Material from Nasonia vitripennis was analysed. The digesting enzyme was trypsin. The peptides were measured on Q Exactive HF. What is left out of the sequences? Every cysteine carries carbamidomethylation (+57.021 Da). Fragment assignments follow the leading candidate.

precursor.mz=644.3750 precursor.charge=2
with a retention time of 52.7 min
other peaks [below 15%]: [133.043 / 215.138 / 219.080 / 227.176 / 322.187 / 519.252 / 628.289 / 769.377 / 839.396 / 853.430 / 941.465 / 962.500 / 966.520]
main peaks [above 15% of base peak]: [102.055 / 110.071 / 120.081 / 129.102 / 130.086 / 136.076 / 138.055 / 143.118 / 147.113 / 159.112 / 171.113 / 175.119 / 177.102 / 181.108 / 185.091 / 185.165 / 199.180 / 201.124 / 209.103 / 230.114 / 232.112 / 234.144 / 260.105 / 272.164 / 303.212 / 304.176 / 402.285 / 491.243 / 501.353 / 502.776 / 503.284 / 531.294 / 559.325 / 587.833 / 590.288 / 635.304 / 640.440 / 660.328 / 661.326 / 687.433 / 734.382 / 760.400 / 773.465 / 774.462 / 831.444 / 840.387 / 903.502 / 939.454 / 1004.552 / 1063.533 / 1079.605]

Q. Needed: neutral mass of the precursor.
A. From (m/z − 1.00728) × 2 we get 1286.735 Da.

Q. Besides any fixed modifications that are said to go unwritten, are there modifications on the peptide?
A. None.

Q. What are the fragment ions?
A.
m/z 175.119: y1 +R
m/z 303.212: y2 +K
m/z 402.285: y3 +V
m/z 501.353: y4 +V
m/z 687.433: y5 +W
m/z 774.462: y6 +S
m/z 903.502: y7 +E
m/z 1004.552: y8 +T
m/z 502.776: y8²⁺
m/z 559.325: y9²⁺ +I
m/z 587.833: y10²⁺ +G
m/z 171.113: b2 +LG
m/z 769.377: b7-H2O
m/z 143.118: a2
m/z 102.055: immonium E

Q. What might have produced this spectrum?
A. LGITESWVVKR
Assignment confidence: confident
Lower-ranked matches: none close
Likely co-fragmented peptide: HALIIYDDLSK/2 at m/z 644.35, with y1 147.113, b2 209.103, y2 234.144, b3 322.187, y7 853.430, y8 966.520, y9 1079.605